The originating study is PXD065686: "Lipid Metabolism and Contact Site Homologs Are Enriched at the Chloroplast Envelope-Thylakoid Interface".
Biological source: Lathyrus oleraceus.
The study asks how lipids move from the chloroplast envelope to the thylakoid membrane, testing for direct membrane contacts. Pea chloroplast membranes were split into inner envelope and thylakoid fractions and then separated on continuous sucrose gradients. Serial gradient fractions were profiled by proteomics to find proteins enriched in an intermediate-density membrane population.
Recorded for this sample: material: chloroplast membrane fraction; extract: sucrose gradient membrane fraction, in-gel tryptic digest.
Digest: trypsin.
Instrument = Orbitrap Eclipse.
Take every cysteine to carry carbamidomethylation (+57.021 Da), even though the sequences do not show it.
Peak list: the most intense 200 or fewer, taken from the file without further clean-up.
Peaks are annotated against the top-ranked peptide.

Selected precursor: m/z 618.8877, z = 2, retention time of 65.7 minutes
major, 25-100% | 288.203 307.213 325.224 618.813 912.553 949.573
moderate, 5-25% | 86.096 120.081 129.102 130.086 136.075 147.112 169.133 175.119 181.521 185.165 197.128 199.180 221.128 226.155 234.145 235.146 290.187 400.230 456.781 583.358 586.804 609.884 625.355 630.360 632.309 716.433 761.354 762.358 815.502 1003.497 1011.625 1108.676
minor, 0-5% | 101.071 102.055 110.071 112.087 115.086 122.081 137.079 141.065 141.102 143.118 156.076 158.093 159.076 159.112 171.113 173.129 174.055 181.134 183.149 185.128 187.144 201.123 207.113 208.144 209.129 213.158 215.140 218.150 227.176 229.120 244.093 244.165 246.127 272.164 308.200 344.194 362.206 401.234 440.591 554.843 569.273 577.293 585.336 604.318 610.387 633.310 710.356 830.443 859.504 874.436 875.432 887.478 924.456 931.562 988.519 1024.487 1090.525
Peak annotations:
ion	m/z
y1	175.119
y2	288.203
y6	716.433
y7	815.502
y8	912.553
y8(2+)	456.781
y9	1011.625
y10	1108.676
y10(2+)	554.843
b2	226.155
b3	325.224
b9	949.573
y1-17	158.093
b2-18	208.144
b2-17	209.129
b3-18	307.213
b3-17	308.200
b9-18	931.562
precursor-18(2+)	609.884
int(PV-28)	169.133
int(SI-28)	173.129
int(PV)	197.128
int(IL-28)	199.180
int(SI)	201.123
int(IL)	227.176
int(LD)	229.120
int(PVSILD)	625.355
imm. L/I	86.096
imm. R-17	112.087
precursor-18(2+) M+1	610.387
Peptide: KPVPVSILDIR
Estimated confidence: very high
Other possibilities: nothing close
Modified residues: none
Molecular formula: C57H101N15O15
Calculated monoisotopic mass: 1235.7602 Da
Matched intensity: 57%
Bonds covered: 7 of 10
Protein: Inactive ATP-dependent zinc metalloprotease FTSHI 2 (KIW84_058165, A0A9D5APW6)
Precursor neutral mass: 1235.761 Da
Residues the ladder does not order: S6-D9